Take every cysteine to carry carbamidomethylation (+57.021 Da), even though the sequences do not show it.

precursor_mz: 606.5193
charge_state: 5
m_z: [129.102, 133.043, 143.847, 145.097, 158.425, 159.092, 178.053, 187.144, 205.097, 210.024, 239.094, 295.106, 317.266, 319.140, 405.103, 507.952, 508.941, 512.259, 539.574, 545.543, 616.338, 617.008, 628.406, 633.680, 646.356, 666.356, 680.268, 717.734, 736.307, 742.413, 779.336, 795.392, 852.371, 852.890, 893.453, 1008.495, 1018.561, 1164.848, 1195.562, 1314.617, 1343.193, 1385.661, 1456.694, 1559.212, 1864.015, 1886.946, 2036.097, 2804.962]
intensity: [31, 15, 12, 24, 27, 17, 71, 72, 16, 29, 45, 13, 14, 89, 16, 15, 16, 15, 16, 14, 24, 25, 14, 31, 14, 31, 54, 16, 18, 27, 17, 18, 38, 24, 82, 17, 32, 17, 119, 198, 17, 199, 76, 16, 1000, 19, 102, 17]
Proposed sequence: M(+15.99)FQQEVTITAPNGLHTRPAAQFVKEAK, 0.60; alternatively anything else, 0.40
Measured neutral mass: 3027.560 Da
Annotation:
- 1864.015: y17
- 2036.097: y19
- 1018.561: y19²⁺
- 295.106: b2
- 680.268: b5
- 779.336: b6
- 129.102: y1-H2O

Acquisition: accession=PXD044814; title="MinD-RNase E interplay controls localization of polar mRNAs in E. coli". The sample material stems from Escherichia coli. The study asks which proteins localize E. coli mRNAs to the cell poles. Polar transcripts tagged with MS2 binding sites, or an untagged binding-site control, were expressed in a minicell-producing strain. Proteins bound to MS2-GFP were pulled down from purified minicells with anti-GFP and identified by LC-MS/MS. Experimental condition: strain: chi1488 (minicell-producing); material: minicells (cell poles); extract: anti-GFP pull-down of MS2-GFP-bound RNA, on-bead tryptic digest. Digestion protease: trypsin. The measurements were made on Q Exactive Plus. Fragment m/z values are singly charged equivalents where a charge could be assigned, and as recorded otherwise.